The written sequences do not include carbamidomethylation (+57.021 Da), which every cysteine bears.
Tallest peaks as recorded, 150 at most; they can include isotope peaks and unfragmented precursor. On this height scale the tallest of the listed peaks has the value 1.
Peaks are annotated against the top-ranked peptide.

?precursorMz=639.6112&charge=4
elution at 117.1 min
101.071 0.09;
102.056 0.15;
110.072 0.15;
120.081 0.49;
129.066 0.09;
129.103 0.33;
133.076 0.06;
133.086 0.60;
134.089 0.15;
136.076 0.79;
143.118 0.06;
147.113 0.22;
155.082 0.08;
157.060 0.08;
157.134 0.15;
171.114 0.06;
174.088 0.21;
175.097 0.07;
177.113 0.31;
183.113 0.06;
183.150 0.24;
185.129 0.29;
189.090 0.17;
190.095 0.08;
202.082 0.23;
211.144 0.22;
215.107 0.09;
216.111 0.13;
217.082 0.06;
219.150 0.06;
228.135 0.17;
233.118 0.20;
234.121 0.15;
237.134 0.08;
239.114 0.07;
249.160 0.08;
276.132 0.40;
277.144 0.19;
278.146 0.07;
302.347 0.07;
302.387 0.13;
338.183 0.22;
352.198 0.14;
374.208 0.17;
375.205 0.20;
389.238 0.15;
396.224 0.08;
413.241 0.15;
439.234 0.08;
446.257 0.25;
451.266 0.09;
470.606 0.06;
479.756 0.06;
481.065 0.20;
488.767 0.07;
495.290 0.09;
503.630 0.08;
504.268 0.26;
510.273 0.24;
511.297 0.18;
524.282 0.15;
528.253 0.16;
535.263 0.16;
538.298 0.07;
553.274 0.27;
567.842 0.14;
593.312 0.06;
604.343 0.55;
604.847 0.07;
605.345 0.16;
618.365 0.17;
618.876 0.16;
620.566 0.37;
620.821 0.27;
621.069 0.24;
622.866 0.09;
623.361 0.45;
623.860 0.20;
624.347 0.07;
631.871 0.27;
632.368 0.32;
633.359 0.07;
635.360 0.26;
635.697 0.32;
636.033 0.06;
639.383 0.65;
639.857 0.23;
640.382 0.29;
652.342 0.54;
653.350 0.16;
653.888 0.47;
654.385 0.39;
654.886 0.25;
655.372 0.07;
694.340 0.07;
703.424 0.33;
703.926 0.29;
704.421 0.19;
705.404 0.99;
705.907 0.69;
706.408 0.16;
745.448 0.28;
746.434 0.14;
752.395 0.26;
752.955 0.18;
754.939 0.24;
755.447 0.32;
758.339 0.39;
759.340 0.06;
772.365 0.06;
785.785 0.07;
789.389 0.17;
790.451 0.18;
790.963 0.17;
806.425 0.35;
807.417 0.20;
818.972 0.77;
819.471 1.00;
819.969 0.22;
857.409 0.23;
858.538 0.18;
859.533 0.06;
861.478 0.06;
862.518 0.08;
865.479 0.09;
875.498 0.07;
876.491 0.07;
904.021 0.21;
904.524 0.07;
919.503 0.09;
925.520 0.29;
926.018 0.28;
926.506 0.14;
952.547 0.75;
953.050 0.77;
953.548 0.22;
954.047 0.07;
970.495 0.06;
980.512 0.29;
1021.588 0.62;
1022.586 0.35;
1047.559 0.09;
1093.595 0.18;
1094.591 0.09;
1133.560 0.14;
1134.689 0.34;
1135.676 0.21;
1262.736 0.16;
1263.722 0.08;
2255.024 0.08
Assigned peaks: y_1 +K = 147.113, y_3 +LE = 389.238, y_4 +D = 504.268, y_5 +K = 632.368, y_6 +I = 745.448, y_7 +I = 858.538, y_8 +Y = 1021.588, y_8^2 = 511.297, y_9 +I = 1134.689, y_9^2 = 567.842, y_10 +Q = 1262.736, y_10^2 = 631.871, y_11^2 +F = 705.404, y_11^3 = 470.606, y_12^2 +V = 754.939, y_12^3 = 503.630, y_13^2 +A = 790.451, y_14^2 +G = 818.972, y_15^2 +I = 875.498, y_16^2 +G = 904.021, y_17^2 +P = 952.547, y_17^3 = 635.360, b_2 +NS = 202.082, b_5 +LTH = 553.274, b_5^2 = 277.144, b_6 +V = 652.342, b_7^2 +P = 375.205, b_8 +G = 806.425, b_9 +I = 919.503, b_10^2 +G = 488.767, b_11 +A = 1047.559, b_11^2 = 524.282, y_1-H2O = 129.103, y_10-H2O^2 = 622.866, y_10-NH3^2 = 623.361, y_12-NH3^2 = 746.434, b_5-H2O = 535.263, b_8-NH3 = 789.389, b_10-H2O^2 = 479.756, a_2 = 174.088, a_6 = 624.347, internal GA = 129.066, internal GI-CO = 143.118, internal PG = 155.082, internal GI = 171.114, internal GIG = 228.135, internal HV = 237.134, internal TH = 239.114, internal FQ = 276.132, internal THV = 338.183, internal LTH = 352.198, internal PGIGA = 396.224, internal LTHV = 451.266, internal PGIGAV = 495.290, immonium Q = 101.071, immonium E = 102.056, immonium H = 110.072, immonium F = 120.081, immonium Y = 136.076, y_10-NH3^2+i = 623.860, y_17^3+i = 635.697, y_17^3+2i = 636.033, b_6+i = 653.350, y_11^2+i = 705.907, y_11^2+2i = 706.408, y_12^2+i = 755.447, y_14^2+i = 819.471, y_14^2+2i = 819.969, y_16^2+i = 904.524, y_17^2+i = 953.050, y_17^2+2i = 953.548, y_17^2+3i = 954.047, y_8+i = 1022.586
Peptide: NSLTHVPGIGAVFQIYIIKDLEK (prob. 0.99)
Error: -0.1 ppm; Matched intensity: 57%; Bonds covered: 18 of 22; Protein: Citron Rho-interacting kinase (CIT, O14578); Location: 1621-1643; Organism: Homo sapiens

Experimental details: Sampled organism(s): Homo sapiens. The sample: material: cultured breast cancer cells; fraction: 01. enzyme=trypsin. The method of fragmentation was HCD.